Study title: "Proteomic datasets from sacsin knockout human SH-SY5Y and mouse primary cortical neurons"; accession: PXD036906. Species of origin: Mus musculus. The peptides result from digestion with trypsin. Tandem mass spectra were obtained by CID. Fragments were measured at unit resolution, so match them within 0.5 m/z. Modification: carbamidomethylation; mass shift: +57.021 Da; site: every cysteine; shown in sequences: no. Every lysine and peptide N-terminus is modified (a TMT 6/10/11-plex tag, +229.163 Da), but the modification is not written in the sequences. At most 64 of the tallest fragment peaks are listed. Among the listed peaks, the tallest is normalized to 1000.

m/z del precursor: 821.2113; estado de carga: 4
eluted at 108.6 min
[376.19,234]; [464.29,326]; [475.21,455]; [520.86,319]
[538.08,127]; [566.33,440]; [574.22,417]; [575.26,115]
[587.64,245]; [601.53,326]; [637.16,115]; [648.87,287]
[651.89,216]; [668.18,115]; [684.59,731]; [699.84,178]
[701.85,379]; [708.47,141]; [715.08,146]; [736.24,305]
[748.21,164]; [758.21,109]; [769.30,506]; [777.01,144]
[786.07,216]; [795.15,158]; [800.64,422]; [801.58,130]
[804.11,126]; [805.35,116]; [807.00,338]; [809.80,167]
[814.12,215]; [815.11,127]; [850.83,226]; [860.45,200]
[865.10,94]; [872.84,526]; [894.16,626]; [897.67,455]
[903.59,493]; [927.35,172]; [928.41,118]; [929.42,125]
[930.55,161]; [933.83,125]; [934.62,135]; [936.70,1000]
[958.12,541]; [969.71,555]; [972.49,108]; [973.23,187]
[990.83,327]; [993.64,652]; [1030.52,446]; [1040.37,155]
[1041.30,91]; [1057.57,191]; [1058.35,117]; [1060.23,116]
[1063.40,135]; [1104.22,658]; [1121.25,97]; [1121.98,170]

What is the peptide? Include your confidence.
1. SDPSVVLLQQAQGQWLQVDRTEVVK: very strong, 99%

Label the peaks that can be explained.
376.19 (y(1)), 475.21 (y(2)), 574.22 (y(3)), 575.26 (y(3) M+1), 651.89 (y(9) 2+), 708.47 (y(10) 2+), 777.01 (b(13) 2+), 786.07 (y(18) 3+), 894.16 (y(13) 2+), 927.35 (b(7)), 928.41 (b(7) M+1), 958.12 (y(14) 2+), 990.83 (b(16) 2+), 993.64 (y(15) 2+), 1057.57 (y(16) 2+ or y(7)-H2O), 1104.22 (b(18) 2+), 1121.98 (y(17) 2+)